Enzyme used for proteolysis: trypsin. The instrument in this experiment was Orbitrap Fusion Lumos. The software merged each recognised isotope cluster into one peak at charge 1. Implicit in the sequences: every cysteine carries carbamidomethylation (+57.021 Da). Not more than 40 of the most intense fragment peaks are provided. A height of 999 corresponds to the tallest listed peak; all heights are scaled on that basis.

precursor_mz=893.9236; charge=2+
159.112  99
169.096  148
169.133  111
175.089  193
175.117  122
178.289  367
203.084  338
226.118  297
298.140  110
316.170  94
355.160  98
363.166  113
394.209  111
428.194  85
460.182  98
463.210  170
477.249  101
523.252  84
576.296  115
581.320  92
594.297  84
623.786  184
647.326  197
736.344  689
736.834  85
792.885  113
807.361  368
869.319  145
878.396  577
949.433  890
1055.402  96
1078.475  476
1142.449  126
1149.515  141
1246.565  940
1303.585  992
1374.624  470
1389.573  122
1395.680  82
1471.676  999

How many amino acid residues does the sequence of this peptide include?
17 residues.

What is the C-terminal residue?
The residue is arginine (R).

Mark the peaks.
y1 175.117
y3 463.210
y4 576.296
y5 647.326
y6 807.361
y7 878.396
y8 949.433
y9 1078.475
y10 1149.515
y11 1246.565
y11^2+ 623.786
y12 1303.585
y13 1374.624
y14 1471.676
y14^2+ 736.344
y15^2+ 792.885
b2 203.084
b3 316.170
a2 175.089
internal PA 169.096
internal PAG 226.118
internal PAE 298.140
internal GPAE 355.160
internal PAGPA 394.209
internal PAGPAE 523.252

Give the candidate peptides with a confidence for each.
MALPAGPAEAACALCQR
Chance of being right: 99%

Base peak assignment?
Ion: y14. m/z: 1471.676. Corresponds to the last 14 residues (PAGPAEAACALCQR), charge 1+.